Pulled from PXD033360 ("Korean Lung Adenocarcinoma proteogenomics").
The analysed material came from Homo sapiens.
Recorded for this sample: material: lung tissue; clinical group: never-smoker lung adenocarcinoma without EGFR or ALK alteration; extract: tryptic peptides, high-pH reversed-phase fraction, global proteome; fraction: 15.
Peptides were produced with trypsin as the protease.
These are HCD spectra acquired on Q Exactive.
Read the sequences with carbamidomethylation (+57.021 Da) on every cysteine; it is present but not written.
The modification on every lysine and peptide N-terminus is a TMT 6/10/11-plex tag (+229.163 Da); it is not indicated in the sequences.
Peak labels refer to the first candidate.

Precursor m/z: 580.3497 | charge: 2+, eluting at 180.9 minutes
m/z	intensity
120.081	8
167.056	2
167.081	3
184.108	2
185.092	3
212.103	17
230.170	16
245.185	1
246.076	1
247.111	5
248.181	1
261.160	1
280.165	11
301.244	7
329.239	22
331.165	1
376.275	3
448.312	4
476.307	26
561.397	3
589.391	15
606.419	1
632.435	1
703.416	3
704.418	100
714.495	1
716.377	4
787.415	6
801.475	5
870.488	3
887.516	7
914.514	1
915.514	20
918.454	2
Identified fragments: 245.19 is y2+; 329.24 is b1+; 476.31 is b2+; 589.39 is b3+; 704.42 is b4+; 801.48 is b5+; 915.51 is b6+; 301.24 is a1+; 448.31 is a2+; 561.40 is a3+; 887.52 is a6+; 184.11 is internal-PN-CO; 212.10 is internal-PN; 261.16 is internal-FL; 120.08 is Imm-F; 230.17 is intact tag
Top candidate: VFLDPNIL
Confidence: 0.98
Modified residues: only the fixed ones
Precursor error: -0.3 ppm
Bonds covered: 6 of 7
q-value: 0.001
Protein match: Prolyl endopeptidase (PREP, P48147)
Position in protein: 112-119
Protein's organism: Homo sapiens
Peptide ends: one end was not made by the enzyme
Residues the ladder does not order: none